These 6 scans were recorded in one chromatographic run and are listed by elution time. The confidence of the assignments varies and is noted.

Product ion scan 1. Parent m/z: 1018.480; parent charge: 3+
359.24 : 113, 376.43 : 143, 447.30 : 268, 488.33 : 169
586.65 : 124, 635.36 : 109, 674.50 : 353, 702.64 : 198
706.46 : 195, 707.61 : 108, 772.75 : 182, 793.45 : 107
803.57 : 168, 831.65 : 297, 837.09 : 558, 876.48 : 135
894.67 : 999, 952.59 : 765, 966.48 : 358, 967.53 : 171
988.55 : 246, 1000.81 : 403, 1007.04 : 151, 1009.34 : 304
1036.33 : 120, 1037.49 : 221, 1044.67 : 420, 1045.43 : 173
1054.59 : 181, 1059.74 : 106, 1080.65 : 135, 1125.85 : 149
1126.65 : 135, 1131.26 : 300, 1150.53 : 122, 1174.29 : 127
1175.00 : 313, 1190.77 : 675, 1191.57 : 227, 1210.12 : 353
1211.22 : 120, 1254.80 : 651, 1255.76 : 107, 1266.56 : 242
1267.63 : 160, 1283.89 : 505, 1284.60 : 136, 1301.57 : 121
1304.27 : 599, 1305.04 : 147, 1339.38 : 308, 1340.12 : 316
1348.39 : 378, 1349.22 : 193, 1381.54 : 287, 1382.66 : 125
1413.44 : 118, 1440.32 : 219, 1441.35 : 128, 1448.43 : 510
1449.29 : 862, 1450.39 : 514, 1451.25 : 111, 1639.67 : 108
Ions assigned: none made
Proposed sequence: no confident match

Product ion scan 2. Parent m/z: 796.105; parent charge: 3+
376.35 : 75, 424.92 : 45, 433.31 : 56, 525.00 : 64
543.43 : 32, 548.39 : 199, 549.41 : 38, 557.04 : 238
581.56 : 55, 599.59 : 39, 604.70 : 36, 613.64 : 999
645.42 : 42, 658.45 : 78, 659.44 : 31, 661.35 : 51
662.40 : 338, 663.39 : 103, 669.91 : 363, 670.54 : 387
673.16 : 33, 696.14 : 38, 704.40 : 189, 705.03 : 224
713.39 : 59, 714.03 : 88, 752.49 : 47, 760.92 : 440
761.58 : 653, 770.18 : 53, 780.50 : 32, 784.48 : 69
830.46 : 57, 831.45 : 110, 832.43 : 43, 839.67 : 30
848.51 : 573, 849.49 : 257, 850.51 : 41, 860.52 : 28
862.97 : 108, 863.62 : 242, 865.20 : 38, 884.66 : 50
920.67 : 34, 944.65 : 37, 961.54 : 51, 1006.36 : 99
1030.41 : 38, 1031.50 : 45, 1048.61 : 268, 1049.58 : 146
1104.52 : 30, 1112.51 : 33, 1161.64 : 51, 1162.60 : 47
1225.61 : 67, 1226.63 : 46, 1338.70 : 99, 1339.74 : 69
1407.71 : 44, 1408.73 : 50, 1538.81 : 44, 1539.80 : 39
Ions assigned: 376.35 (y(1) +K(tmt)), 433.31 (y(2) +G), 548.39 (y(3) +N(deam)), 662.40 (y(4) +N), 848.51 (y(5) +W), 424.92 (y(5)++), 961.54 (y(6) +I), 1048.61 (y(7) +S), 525.00 (y(7)++), 1161.64 (y(8) +I), 581.56 (y(8)++), 865.20 (y(13)++), 543.43 (b(3) +(tmt)-VTI), 658.45 (b(4) +D), 884.66 (b(6) +PE), 1112.51 (b(8) +NN), 557.04 (b(8)++), 1225.61 (b(9) +L), 613.64 (b(9)++), 1338.70 (b(10) +I), 669.91 (b(10)++), 713.39 (b(11)++ +S), 1538.81 (b(12) +I), 770.18 (b(12)++), 862.97 (b(13)++ +W), 1006.36 (b(16)++ +NN(deam)G), 645.42 (y(4)-NH3), 830.46 (y(5)-H2O), 831.45 (y(5)-NH3), 704.40 (b(11)-H2O++), 760.92 (b(12)-H2O++), 549.41 (y(3) M+1), 659.44 (b(4) M+1), 663.39 (y(4) M+1), 832.43 (y(5)-NH3 M+1), 849.49 (y(5) M+1), 1049.58 (y(7) M+1), 1226.63 (b(9) M+1), 1339.74 (b(10) M+1), 1539.80 (b(12) M+1)
Proposed sequence: (tmt)-VTIDPENNLISIWNN(deam)GK(tmt) (high, 95%)
Calculated mass: 2385.2946 Da
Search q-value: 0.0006
Protein match: DNA topoisomerase 2-alpha (TOP2A, P11388)
Order not shown by the fragments: V1-I3, P5-E6

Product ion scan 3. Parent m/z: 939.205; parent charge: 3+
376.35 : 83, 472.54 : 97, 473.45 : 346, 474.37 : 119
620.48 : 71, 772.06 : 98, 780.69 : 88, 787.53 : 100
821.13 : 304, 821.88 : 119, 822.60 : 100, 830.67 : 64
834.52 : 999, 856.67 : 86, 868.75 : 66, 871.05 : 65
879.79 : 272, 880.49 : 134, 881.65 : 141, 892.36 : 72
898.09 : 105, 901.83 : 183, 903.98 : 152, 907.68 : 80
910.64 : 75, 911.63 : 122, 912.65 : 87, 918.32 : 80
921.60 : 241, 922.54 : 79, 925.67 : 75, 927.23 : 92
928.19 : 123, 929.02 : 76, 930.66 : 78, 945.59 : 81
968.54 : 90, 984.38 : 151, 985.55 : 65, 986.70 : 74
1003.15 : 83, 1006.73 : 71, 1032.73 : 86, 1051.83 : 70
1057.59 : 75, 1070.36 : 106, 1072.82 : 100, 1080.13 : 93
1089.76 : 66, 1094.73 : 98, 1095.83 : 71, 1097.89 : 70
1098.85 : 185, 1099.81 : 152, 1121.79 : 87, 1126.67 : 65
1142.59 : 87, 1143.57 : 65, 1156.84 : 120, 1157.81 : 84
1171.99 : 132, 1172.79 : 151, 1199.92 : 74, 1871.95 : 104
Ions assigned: 376.35 (y(1) +K(tmt)), 473.45 (y(2) +P), 620.48 (y(3) +F), 1057.59 (y(7)), 1156.84 (y(8) +V), 1172.79 (y(20)++), 1142.59 (b(9)), 780.69 (b(13)++), 879.79 (b(15)++ +VV), 1171.99 (b(20)++), 821.13 (b(14)-H2O++), 927.23 (b(16)-H2O++), 1032.73 (b(18)-H2O++), 474.37 (y(2) M+1), 1143.57 (b(9) M+1), 1157.81 (y(8) M+1)
Proposed sequence: (tmt)-QLASLLEGTSDQSVVIPNLFPK(tmt) with an M+1 precursor (low, 55%); or (tmt)-Q(deam)LASLLEGTSDQSVVIPNLFPK(tmt) (very low, 30%)
Deamidation and a 13C precursor both add about 1 Da.
Protein match: Piezo-type mechanosensitive ion channel component 1 (PIEZO1, Q92508)

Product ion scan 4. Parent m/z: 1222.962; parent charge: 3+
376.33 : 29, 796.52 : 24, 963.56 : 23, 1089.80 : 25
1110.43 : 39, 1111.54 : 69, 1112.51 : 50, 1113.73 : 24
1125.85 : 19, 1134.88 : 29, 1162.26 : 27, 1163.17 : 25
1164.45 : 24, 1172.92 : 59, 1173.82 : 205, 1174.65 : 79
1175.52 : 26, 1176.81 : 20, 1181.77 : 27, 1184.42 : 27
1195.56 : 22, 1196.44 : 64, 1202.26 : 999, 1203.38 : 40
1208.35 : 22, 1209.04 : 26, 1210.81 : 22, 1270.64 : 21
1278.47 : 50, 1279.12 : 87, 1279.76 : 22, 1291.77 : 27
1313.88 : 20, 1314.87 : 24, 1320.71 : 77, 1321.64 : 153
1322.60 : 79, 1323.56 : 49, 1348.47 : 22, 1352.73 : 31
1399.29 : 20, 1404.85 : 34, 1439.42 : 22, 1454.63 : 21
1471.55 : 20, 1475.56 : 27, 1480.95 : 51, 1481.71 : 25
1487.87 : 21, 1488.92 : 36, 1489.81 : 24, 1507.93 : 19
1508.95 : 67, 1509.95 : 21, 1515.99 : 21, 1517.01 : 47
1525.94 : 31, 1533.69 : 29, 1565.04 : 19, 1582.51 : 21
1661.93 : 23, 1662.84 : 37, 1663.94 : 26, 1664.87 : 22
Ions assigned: 376.33 (y(1) +K(tmt)), 963.56 (y(6)), 1565.04 (y(11)), 1661.93 (y(12) +P), 1172.92 (y(19)++), 1110.43 (b(8)), 1320.71 (b(10) +PL), 1488.92 (b(12) +PA), 1489.81 (b(12) M+1)
Proposed sequence: (tmt)-MYPTDDSAPLPAGTLDQPLFEVIQEAMQK(tmt) with an M+3 precursor (high, 85%)
Calculated mass: 3662.8618 Da
Protein match: Glycogen debranching enzyme (AGL, P35573)
Order not shown by the fragments: M1-A8, P9-L10, P11-A12, G13-Q17, L19-I23, Q24-Q28

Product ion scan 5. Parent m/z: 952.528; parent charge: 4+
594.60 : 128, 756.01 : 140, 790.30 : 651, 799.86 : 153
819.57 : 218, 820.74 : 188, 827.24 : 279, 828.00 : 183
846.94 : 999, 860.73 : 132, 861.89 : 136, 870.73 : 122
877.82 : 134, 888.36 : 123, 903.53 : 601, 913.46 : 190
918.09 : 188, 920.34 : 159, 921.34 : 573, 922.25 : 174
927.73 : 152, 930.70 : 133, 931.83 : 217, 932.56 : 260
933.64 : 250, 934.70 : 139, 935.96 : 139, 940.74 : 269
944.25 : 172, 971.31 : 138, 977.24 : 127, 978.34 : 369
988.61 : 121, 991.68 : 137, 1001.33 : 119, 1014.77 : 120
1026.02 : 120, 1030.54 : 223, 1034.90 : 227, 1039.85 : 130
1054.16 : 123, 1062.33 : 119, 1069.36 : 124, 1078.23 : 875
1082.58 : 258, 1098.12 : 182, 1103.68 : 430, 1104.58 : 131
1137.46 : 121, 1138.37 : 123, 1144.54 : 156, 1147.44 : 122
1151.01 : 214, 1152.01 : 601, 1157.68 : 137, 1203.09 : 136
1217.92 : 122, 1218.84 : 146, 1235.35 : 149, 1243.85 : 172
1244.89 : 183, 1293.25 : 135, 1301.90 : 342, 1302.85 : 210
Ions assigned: 1243.85 (y(20)++), 819.57 (b(5)), 932.56 (b(6) +I)
Proposed sequence: (tmt)-ILYSLIDSADGQFSINELSGIIQLEK(tmt)PLDR with an M+1 precursor (very low, 30%)

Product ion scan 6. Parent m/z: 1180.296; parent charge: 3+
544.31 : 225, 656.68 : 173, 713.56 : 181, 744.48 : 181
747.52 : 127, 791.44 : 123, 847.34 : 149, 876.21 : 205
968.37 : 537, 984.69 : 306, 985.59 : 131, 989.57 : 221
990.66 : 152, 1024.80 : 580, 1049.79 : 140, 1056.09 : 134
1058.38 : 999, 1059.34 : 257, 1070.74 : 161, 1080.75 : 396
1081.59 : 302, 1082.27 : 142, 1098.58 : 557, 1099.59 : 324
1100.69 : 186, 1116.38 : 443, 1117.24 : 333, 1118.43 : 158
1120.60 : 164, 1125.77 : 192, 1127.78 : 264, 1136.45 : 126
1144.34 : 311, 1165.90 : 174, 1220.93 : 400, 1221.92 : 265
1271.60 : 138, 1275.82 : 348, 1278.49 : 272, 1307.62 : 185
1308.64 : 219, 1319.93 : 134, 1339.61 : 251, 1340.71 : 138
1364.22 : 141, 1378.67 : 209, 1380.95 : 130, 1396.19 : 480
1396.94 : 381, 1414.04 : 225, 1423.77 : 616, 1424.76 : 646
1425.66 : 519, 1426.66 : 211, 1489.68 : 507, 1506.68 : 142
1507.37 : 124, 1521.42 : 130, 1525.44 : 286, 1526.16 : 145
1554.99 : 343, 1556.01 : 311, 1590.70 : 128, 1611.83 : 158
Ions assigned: 544.31 (y(6)), 744.48 (y(8) +SI), 876.21 (y(17)++), 1058.38 (y(21)++), 1220.93 (y(24)++ +PDI), 984.69 (b(7)), 1098.58 (b(8) +N), 1423.77 (b(11) +PDI), 1526.16 (b(27)++), 1554.99 (b(28)++ +G), 1611.83 (b(29)++ +L), 1116.38 (b(19)-H2O++), 985.59 (b(7) M+1), 1099.59 (b(8) M+1)
Proposed sequence: (tmt)-IEEAQLANPDIPLGPAENFLM(ox)TLASIGGLAAR with an M+1 precursor (very low, 30%); or (tmt)-IEEAQLANPDIPLGPAEN(deam)FLM(ox)TLASIGGLAAR (very low, 10%)

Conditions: In terms of species, the sample is from Homo sapiens. The peptides result from digestion with trypsin. Acquisition details: instrument Orbitrap Fusion Lumos, fragmentation CID. Fragment masses are of low resolution, good to about 0.5 m/z.